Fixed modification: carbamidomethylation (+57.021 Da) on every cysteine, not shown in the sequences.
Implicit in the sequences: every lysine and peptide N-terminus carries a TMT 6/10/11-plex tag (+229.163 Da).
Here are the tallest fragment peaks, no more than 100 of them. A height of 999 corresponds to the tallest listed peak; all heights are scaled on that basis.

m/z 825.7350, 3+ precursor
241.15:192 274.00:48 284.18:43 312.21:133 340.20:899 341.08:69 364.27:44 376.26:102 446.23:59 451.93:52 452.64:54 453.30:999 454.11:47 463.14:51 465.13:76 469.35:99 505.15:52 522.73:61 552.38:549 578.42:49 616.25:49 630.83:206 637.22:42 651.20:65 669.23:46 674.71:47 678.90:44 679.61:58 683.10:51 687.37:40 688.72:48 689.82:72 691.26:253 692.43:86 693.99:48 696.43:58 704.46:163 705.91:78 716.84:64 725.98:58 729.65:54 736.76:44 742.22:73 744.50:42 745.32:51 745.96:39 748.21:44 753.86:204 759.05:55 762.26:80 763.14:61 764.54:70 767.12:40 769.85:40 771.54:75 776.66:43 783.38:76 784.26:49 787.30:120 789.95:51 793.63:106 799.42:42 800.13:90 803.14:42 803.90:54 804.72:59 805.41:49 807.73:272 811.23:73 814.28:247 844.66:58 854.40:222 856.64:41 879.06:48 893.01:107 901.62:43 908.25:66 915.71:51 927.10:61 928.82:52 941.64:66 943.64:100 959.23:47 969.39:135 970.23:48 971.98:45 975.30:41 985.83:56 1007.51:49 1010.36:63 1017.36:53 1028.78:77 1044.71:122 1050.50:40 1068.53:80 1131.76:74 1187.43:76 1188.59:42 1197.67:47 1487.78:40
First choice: VVETADVTSFEVDYPYFAGH [0.90]
PTMs: only the fixed ones; Chemical formula: C112[13C]4H164N23[15N]O36; Theoretical neutral mass: 2474.1845 Da; Mass error: -0.5 ppm; Precursor neutral mass: 2474.183 Da; Cleavage: one end was not made by the enzyme; Order taken from the database: V1-V7, P15-F17, A18-H20
Annotated peaks: 284.18 -> y3+, 630.83 -> b10-H2O++, 691.26 -> y6+, 692.43 -> y6+ iso1, 704.46 -> b11++, 753.86 -> b12++, 807.73 -> y14-H2O++, 854.40 -> y7+, 893.01 -> b14++, 943.64 -> b7+, 969.39 -> y8+, 970.23 -> y8+ iso1, 1044.71 -> b8+, 1050.50 -> y9-H2O+, 1068.53 -> y9+, 1131.76 -> b9+, 1197.67 -> y10+

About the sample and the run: Species of origin: Paratrimastix pyriformis. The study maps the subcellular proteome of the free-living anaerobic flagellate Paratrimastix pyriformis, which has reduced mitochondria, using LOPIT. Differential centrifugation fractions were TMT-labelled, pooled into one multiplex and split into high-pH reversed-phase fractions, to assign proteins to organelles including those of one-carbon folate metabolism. Sample conditions: material: cells; tmt channels: differential centrifugation subcellular fractions (LOPIT). Protease: trypsin. These are CID spectra acquired on Orbitrap Fusion. MS2 resolution: low (0.5 m/z tolerance).